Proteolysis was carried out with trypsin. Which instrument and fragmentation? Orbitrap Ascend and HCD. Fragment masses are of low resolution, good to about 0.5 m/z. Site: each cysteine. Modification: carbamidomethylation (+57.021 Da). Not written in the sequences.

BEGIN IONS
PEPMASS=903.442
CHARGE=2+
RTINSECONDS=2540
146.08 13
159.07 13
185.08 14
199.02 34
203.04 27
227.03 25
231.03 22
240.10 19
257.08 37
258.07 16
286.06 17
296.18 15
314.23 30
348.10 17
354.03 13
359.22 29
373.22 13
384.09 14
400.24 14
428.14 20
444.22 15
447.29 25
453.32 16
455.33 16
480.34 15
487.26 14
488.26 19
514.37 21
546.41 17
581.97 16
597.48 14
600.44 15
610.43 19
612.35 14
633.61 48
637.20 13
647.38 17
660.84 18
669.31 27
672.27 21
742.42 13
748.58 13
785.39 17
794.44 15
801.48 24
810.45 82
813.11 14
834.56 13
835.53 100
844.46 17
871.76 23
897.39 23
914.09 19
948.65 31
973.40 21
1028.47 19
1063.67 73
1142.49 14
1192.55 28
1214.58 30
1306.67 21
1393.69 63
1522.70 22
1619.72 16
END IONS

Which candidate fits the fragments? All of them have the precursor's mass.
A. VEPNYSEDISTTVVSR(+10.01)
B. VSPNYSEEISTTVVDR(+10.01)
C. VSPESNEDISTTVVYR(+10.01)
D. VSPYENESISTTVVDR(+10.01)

Which one? C, VSPESNEDISTTVVYR(+10.01).

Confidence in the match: 0.99
Labelled peaks:
* 185.08 = y1
* 348.10 = y2
* 447.29 = y3
* 546.41 = y4
* 647.38 = y5
* 748.58 = y6
* 835.53 = y7
* 948.65 = y8
* 1063.67 = y9
* 1192.55 = y10
* 1306.67 = y11
* 1393.69 = y12
* 1522.70 = y13
* 1619.72 = y14
* 810.45 = y14 2+
* 1142.49 = b11-NH3
* 159.07 = a2